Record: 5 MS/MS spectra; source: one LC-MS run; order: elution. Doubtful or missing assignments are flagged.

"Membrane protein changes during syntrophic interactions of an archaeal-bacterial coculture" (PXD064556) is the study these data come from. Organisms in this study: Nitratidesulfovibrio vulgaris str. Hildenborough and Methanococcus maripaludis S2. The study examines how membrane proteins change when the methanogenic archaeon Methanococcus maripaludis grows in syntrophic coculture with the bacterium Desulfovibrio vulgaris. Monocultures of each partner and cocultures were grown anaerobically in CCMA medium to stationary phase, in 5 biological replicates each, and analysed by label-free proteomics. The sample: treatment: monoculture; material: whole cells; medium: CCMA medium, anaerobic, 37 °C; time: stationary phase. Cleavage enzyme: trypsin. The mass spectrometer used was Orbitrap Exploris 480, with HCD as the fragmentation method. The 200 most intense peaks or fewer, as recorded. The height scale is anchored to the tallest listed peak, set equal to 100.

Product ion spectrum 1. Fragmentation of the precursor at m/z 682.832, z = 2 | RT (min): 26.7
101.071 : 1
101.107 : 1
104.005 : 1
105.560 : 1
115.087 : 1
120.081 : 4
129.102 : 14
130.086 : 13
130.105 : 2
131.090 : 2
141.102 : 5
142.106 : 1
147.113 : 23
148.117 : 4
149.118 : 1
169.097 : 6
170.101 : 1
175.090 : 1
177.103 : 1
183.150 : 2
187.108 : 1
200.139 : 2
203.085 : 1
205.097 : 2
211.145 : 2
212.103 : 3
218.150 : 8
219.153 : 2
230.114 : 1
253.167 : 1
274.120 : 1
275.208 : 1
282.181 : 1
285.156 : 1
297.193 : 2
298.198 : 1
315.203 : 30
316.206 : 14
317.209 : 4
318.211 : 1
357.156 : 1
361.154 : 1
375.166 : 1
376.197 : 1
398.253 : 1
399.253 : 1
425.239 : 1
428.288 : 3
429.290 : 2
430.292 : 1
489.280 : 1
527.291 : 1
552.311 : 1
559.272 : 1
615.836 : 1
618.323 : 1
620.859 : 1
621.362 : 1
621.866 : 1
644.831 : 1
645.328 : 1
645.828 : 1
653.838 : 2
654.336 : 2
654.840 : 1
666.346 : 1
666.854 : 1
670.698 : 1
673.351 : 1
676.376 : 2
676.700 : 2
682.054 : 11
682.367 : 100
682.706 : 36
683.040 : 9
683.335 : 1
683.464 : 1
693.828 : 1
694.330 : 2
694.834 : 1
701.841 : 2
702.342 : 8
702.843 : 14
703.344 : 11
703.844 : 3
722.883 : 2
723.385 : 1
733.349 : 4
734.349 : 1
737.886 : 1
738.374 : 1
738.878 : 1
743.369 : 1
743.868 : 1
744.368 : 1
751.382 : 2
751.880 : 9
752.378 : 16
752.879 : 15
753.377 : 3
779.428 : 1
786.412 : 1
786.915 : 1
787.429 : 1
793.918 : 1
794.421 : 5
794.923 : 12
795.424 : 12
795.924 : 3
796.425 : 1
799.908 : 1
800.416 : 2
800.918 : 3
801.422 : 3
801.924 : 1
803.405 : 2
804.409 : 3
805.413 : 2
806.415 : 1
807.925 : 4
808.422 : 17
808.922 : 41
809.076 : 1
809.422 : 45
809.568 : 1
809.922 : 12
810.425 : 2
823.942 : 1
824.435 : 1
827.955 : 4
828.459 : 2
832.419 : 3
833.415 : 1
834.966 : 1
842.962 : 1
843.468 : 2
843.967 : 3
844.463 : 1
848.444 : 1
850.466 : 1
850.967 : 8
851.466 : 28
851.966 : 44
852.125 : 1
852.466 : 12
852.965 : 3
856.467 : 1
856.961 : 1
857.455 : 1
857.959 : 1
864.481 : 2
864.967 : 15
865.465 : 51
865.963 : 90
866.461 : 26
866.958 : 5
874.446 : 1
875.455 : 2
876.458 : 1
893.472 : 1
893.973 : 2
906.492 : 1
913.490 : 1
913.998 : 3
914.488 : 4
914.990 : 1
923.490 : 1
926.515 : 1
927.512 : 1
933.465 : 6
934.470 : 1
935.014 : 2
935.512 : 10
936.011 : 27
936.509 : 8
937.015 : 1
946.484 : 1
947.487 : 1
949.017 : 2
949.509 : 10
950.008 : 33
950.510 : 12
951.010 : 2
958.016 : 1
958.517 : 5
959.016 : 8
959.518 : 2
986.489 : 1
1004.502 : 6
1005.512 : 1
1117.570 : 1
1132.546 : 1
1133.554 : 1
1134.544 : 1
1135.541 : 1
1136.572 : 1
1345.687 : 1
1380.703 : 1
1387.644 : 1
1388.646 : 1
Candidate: ASAMATVDELSGGR
Match confidence: more likely than not
Fragment matches: 933.465 [y9], 1004.502 [y10], 733.349 [y7], 832.419 [y8], 212.103 [b3-H2O], 618.323 [y6], 1135.541 [y11], 934.470 [y9 isotope], 230.114 [b3], 1005.512 [y10 isotope], 986.489 [y10-H2O], 734.349 [y7 isotope], 489.280 [y5], 376.197 [y4], 361.154 [b4], 833.415 [y8 isotope], 559.272 [y11-H2O++]

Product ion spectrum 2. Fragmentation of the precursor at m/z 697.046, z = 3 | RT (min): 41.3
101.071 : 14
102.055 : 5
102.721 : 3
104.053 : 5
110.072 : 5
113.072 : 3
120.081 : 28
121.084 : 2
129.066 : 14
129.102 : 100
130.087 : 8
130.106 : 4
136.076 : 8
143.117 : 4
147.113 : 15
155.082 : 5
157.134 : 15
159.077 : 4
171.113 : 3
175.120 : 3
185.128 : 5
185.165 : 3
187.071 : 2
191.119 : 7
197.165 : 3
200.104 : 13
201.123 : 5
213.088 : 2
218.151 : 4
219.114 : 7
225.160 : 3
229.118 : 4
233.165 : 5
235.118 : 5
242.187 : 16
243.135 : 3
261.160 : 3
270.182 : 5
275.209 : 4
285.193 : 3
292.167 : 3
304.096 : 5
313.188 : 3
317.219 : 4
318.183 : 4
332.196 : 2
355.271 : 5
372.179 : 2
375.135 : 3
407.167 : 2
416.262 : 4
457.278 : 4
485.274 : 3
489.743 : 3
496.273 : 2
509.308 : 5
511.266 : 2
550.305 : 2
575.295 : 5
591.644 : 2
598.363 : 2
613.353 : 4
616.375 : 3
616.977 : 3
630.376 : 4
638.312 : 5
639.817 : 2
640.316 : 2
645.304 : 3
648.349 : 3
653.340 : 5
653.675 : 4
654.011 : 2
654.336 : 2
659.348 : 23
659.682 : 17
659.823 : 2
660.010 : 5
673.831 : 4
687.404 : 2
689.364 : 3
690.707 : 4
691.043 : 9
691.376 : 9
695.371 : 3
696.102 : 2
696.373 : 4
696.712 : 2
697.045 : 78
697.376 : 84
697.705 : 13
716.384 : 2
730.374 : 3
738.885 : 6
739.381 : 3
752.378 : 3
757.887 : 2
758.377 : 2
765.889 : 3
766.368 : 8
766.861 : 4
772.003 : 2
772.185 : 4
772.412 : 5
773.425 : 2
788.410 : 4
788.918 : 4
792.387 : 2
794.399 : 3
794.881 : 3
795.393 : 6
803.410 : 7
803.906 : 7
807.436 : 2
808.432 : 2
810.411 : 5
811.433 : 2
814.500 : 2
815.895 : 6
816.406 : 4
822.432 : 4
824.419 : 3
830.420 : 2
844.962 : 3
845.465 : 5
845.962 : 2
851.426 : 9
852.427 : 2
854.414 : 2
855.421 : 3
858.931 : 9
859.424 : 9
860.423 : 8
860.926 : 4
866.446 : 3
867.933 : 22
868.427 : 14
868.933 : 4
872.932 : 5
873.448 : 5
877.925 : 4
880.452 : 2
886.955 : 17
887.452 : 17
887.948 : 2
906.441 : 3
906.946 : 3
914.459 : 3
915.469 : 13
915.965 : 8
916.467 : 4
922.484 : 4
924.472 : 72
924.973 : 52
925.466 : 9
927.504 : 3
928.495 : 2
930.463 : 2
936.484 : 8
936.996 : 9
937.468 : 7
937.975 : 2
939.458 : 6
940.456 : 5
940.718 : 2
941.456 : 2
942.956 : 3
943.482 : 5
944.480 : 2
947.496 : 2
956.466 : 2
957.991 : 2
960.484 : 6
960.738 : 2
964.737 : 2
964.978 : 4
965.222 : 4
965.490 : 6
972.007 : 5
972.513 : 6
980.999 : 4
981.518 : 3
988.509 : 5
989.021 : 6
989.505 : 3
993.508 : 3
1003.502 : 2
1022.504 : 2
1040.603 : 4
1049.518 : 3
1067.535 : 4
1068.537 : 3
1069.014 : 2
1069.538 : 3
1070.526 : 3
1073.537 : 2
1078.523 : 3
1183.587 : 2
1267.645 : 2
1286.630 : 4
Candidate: LKIEEVVEAPEAIALEVAK, carrying a calcium ion in place of two protons (+37.947 Da) at an undetermined site
Match confidence: highly likely
Protein: peptidylprolyl isomerase (slyD, Q6LZQ2)
Fragment matches: 129.102 [y1-H2O], 697.376 [precursor+++ isotope], 697.045 [precursor+++], 924.472 [y17++], 924.973 [y17++ isotope], 659.348 [y18+++], 867.933 [y16++], 887.452 [b16++ isotope], 659.682 [y18+++ isotope], 886.955 [b16++], 242.187 [b2], 147.113 [y1], 868.427 [y16++ isotope], 697.705 [precursor+++ 2nd isotope], 915.469 [y17-H2O++], 691.043 [precursor-H2O+++], 691.376 [precursor-H2O+++ isotope], 858.931 [y16-H2O++], 859.424 [y16-H2O++ isotope], 936.484 [b17++], 130.087 [y1-NH3], 915.965 [y17-H2O++ isotope], 803.410 [y15++], 803.906 [y15++ isotope], 972.513 [b18++ isotope], 738.885 [y14++], 960.484 [b8-H2O], 988.509 [y18++], 201.123 [y2-NH3], 102.055 [immonium E], 972.007 [b18++], 660.010 [y18+++ 2nd isotope], 355.271 [b3], 638.312 [b11++], 218.151 [y2], 822.432 [b15++], 317.219 [y3], 868.933 [y16++ 2nd isotope], 630.376 [y6], 130.106 [y1-H2O isotope], 916.467 [y17-H2O++ 2nd isotope], 613.353 [b5], 673.831 [b12++], 1040.603 [y10], 730.374 [b13++], 739.381 [y14++ isotope], 489.743 [b8++], 794.399 [y15-H2O++], 765.889 [b14++], 1049.518 [b9], 225.160 [b2-NH3], 814.500 [y8], 639.817 [y12++], 887.948 [b16++ 2nd isotope], 640.316 [y12++ isotope], 372.179 [internal-IEE]

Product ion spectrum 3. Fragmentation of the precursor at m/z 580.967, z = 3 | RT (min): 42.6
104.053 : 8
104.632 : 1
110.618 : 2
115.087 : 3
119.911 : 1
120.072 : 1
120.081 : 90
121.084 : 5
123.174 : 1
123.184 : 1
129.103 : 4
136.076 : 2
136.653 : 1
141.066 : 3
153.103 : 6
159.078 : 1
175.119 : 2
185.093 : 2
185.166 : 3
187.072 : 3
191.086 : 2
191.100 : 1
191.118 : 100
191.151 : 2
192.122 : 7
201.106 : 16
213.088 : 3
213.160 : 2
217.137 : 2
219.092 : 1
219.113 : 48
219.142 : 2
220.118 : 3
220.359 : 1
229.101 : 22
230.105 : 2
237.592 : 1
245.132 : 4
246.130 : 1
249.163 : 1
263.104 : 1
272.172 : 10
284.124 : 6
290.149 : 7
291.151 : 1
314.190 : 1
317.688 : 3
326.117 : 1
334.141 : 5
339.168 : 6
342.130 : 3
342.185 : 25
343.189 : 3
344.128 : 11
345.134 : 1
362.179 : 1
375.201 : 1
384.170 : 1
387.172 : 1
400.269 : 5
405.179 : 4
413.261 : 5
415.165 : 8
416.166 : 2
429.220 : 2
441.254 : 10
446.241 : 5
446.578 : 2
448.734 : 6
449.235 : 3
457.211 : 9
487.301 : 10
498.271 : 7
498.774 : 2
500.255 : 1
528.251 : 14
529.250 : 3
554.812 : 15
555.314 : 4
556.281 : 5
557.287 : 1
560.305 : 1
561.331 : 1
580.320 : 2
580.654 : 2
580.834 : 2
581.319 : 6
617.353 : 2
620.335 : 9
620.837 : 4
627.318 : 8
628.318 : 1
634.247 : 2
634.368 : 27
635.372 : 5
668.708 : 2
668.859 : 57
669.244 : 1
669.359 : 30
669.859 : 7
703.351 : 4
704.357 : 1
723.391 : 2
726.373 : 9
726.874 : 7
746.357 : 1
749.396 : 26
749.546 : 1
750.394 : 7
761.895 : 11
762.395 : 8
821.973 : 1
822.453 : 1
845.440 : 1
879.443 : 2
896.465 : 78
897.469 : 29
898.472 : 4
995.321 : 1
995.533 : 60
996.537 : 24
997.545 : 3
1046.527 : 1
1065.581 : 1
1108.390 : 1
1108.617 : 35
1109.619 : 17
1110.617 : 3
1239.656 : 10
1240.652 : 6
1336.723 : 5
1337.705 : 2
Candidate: AFADPMLVFDFSKPR
Match confidence: almost certain
Backbone bonds with an ion: 14 of 14
Protein: Methyl-coenzyme M reductase subunit alpha (mcrA, Q6LWZ5)
Order not fixed by the main ion series: none
Fragment matches: 191.118 [a2], 120.081 [immonium F], 896.465 [y7], 995.533 [y8], 668.859 [y11++], 219.113 [b2], 1108.617 [y9], 669.359 [y11++ isotope], 897.469 [y7 isotope], 634.368 [y5], 749.396 [y6], 342.185 [internal-PML], 996.537 [y8 isotope], 229.101 [internal-PM], 1109.619 [y9 isotope], 201.106 [internal-PM-CO], 554.812 [y9++], 761.895 [y13++], 344.128 [internal-DPM], 441.254 [internal-PMLV], 272.172 [y2], 1239.656 [y10], 487.301 [y4], 726.373 [y12++], 620.335 [y10++], 457.211 [internal-DPML], 415.165 [internal-ADPM], 104.053 [immonium M], 762.395 [y13++ isotope], 498.271 [y8++], 750.394 [y6 isotope], 669.859 [y11++ 2nd isotope], 290.149 [b3], 726.874 [y12++ isotope], 192.122 [a2 isotope], 448.734 [y7++], 284.124 [internal-ADP], 1240.652 [y10 isotope], 635.372 [y5 isotope], 400.269 [y3], 334.141 [internal-FAD], 121.084 [immonium F isotope], 1336.723 [y11], 405.179 [b4], 703.351 [internal-PMLVFD], 620.837 [y10++ isotope], 555.314 [y9++ isotope], 898.472 [y7 2nd isotope], 245.132 [internal-ML], 343.189 [internal-PML isotope], 220.118 [b2 isotope], 213.088 [internal-DP], 997.545 [y8 2nd isotope], 1110.617 [y9 2nd isotope], 187.072 [internal-AD], 317.688 [y5++], 185.166 [internal-LV-CO], 449.235 [y7++ isotope], 185.093 [internal-DP-CO], 175.119 [y1], 230.105 [internal-PM isotope], 213.160 [internal-LV], 217.137 [internal-ML-CO], 879.443 [y7-NH3], 498.774 [y8++ isotope], 416.166 [internal-ADPM isotope], 159.078 [internal-AD-CO], 375.201 [y6++], 704.357 [internal-PMLVFD isotope], 746.357 [b7], 263.104 [internal-FD], 291.151 [b3 isotope], 345.134 [internal-DPM isotope], 557.287 [y14+++]

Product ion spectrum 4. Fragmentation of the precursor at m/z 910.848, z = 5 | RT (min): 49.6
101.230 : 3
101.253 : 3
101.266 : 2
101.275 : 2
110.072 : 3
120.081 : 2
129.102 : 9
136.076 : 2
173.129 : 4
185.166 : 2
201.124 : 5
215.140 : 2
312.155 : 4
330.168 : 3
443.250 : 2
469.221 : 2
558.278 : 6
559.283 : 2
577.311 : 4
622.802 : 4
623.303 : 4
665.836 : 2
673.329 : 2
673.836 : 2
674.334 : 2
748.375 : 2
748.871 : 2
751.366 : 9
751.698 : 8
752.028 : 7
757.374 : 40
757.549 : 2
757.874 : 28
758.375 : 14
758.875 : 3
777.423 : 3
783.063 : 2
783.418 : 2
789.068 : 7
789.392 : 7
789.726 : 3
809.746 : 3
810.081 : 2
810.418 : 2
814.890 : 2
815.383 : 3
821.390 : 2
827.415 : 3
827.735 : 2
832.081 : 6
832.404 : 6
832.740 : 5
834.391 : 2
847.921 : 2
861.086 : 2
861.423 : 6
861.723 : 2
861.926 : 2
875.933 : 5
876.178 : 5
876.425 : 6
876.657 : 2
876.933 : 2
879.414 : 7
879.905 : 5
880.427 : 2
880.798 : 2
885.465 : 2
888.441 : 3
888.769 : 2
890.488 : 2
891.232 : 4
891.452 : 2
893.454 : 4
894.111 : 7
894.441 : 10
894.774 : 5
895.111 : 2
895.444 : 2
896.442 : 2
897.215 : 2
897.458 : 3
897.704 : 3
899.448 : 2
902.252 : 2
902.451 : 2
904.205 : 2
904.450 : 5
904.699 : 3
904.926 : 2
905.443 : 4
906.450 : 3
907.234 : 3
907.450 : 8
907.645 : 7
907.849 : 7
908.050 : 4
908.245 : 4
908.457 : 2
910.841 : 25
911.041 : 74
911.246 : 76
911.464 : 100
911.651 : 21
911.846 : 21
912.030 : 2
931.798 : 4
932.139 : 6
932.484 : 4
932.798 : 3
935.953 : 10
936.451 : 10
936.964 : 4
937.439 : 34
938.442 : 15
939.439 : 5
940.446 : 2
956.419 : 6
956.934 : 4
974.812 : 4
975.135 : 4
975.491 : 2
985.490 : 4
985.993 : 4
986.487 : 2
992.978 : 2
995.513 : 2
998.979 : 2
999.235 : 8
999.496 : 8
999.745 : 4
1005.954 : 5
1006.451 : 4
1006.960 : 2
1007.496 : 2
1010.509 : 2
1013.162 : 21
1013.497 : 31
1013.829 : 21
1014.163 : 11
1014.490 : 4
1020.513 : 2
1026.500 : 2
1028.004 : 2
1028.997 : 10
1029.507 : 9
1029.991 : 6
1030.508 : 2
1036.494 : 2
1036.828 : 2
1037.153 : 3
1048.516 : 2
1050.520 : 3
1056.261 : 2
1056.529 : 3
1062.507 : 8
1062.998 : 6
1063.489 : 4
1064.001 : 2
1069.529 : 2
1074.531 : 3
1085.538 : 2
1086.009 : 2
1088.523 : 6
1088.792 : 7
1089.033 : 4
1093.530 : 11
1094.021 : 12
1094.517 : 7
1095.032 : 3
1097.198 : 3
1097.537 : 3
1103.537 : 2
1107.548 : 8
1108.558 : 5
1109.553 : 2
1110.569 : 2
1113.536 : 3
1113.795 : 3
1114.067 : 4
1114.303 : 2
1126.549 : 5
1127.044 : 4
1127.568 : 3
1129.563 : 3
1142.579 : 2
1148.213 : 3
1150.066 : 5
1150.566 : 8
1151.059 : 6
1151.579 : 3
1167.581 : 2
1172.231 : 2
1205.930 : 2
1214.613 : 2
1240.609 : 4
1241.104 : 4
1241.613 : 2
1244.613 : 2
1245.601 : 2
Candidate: VTELDPKQQAGYLADEDVLKIESVLEDPATHGIPSWMFNR with a potassium ion in place of a proton (+37.956 Da); the site is not settled
Match confidence: highly likely
Protein: Small ribosomal subunit protein uS13 (rps13, Q6LXN1)
Fragment matches: 911.246 [precursor^5 2nd isotope], 911.041 [precursor^5 isotope], 757.374 [y13++], 937.439 [y7], 1013.497 [b27+++ isotope], 757.874 [y13++ isotope], 910.841 [precursor^5], 1013.162 [b27+++], 1013.829 [b27+++ 2nd isotope], 938.442 [y7 isotope], 758.375 [y13++ 2nd isotope], 1014.163 [b27+++ 3rd isotope], 1093.530 [y19++], 894.441 [b24+++ isotope], 936.451 [y16++ isotope], 935.953 [y16++], 1028.997 [y18++], 751.366 [b20+++], 1029.507 [y18++ isotope], 1107.548 [y9], 1062.507 [b19++], 907.450 [precursor-NH3^5], 1150.566 [b11-NH3], 751.698 [b20+++ isotope], 894.111 [b24+++], 907.849 [precursor-NH3^5 2nd isotope], 752.028 [b20+++ 2nd isotope], 789.068 [b21+++], 879.414 [y15++], 907.645 [precursor-NH3^5 isotope], 832.081 [b22+++], 932.139 [b25+++ isotope], 956.419 [b17++], 558.278 [b5], 201.124 [b2], 894.774 [b24+++ 2nd isotope], 1150.066 [y20++], 1005.954 [b18++], 939.439 [y7 2nd isotope], 1108.558 [y9 isotope], 1126.549 [b20++], 577.311 [internal-PATHGI], 622.802 [y10++], 1006.451 [b18++ isotope], 173.129 [a2], 931.798 [b25+++], 974.812 [b26+++], 623.303 [y10++ isotope], 908.050 [precursor-NH3^5 3rd isotope], 985.993 [y17++ isotope], 1127.044 [b20++ isotope], 985.490 [y17++], 312.155 [b3-H2O], 758.875 [y13++ 3rd isotope], 907.234 [precursor-H2O^5], 110.072 [immonium H], 1151.579 [b11-NH3 isotope], 330.168 [b3], 1037.153 [y27+++ 2nd isotope], 809.746 [y21+++], 1050.520 [y8], 673.329 [y11++], 1036.828 [y27+++ isotope], 986.487 [y17++ 2nd isotope], 443.250 [b4], 559.283 [b5 isotope], 1110.569 [b10], 810.081 [y21+++ isotope], 1167.581 [b11], 1244.613 [y10], 665.836 [b12++], 834.391 [b15++], 810.418 [y21+++ 2nd isotope], 136.076 [immonium Y], 895.111 [b24+++ 3rd isotope], 940.446 [y7 3rd isotope], 1006.960 [b18++ 2nd isotope], 469.221 [y7++], 814.890 [y14++], 674.334 [y11++ 2nd isotope], 861.086 [b23+++], 748.871 [y13-NH3++], 783.418 [b7], 1109.553 [y9 2nd isotope], 673.836 [y11++ isotope], 1036.494 [y27+++], 120.081 [immonium F], 748.375 [y13-H2O++]

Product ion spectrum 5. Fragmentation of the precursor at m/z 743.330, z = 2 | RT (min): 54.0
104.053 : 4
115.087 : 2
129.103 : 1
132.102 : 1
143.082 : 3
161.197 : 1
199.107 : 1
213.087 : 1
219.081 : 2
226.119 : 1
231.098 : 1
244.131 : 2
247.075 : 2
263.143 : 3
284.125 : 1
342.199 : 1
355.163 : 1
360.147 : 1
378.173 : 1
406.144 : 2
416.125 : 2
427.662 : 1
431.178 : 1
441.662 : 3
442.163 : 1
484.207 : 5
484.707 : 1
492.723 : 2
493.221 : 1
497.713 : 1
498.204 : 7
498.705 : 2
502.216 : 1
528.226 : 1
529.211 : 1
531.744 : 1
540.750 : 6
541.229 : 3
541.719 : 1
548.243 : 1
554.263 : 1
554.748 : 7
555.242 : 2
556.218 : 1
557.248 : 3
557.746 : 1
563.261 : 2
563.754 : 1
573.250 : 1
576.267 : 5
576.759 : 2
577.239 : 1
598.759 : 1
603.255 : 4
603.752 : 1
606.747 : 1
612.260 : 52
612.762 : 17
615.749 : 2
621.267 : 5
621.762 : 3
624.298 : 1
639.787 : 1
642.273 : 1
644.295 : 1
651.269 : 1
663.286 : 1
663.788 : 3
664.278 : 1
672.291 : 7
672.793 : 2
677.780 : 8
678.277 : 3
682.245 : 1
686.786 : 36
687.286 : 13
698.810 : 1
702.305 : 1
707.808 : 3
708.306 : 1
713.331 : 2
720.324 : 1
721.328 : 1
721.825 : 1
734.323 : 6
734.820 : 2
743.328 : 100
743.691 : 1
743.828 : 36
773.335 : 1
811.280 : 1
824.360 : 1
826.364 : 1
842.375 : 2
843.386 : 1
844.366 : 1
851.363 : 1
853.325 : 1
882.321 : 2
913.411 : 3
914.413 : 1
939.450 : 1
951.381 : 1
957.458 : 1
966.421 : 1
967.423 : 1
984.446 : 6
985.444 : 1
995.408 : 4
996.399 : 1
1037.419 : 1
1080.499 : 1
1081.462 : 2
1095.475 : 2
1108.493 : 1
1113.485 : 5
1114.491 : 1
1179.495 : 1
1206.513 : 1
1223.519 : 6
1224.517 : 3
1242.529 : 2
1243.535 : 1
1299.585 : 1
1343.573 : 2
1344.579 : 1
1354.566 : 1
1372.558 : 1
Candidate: no reliable match